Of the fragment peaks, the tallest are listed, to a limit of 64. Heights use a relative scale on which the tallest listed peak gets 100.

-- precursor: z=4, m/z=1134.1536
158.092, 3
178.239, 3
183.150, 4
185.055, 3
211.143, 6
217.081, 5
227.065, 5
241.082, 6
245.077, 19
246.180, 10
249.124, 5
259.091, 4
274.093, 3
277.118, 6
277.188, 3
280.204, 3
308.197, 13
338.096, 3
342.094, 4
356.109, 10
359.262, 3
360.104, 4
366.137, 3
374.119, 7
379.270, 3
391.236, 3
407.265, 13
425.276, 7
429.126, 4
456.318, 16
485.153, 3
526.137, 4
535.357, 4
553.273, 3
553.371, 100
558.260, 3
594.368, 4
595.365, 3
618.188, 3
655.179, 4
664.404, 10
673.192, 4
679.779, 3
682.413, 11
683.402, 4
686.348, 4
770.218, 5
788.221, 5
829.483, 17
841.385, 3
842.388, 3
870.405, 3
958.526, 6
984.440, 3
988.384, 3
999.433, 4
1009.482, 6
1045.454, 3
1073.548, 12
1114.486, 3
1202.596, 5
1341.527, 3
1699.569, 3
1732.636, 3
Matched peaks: a(2) at 158.092, int(PI-CO) at 183.150, int(PI) at 211.143, int(ED-CO) at 217.081, int(ED-H2O) at 227.065, int(EE-H2O) at 241.082, int(ED) at 245.077, y(2) at 246.180, int(EF-CO) at 249.124, int(EE) at 259.091, int(EF) at 277.118, y(5)++ at 277.188, int(PPI) at 308.197, int(DED-H2O) at 342.094, int(EDE-H2O) at 356.109, y(3) at 359.262, int(DED) at 360.104, int(EDE) at 374.119, int(PPIV) at 407.265, y(4) at 456.318, y(5) at 553.371, y(6)-H2O at 664.404, y(6) at 682.413, b(6) at 686.348, y(7) at 829.483, y(8) at 958.526, b(9)-H3PO4 at 999.433, y(9) at 1073.548, y(10) at 1202.596
Peptide: NAKKEDS[Phospho]DEDEDEEDEDDS[Phospho]DEDEDDEEEDEFEPPIVK
Confidence: fairly confident
PTMs: phosphorylation on S7 and phosphorylation on S19; Theoretical neutral mass: 4532.5757 Da; Precursor mass error: +2.1 ppm; Cleavages seen: 10 of 36; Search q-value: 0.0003; Protein: Nucleolin (Ncl, P09405); Residues: 139-175; Protein's organism: Mus musculus; Observed mass: 4532.585 Da

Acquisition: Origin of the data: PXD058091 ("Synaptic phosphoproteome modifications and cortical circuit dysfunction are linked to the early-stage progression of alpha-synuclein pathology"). The sample comes from Mus musculus. Conditions of this sample: strain: C57; material: sensorimotor cortex homogenate; treatment: alpha-synuclein preformed fibrils; time: 3 months post-injection; extract: phosphopeptide enrichment (PolyMAC). Protease used: trypsin. The measurements used Orbitrap Fusion Lumos as the mass spectrometer and HCD for fragmentation.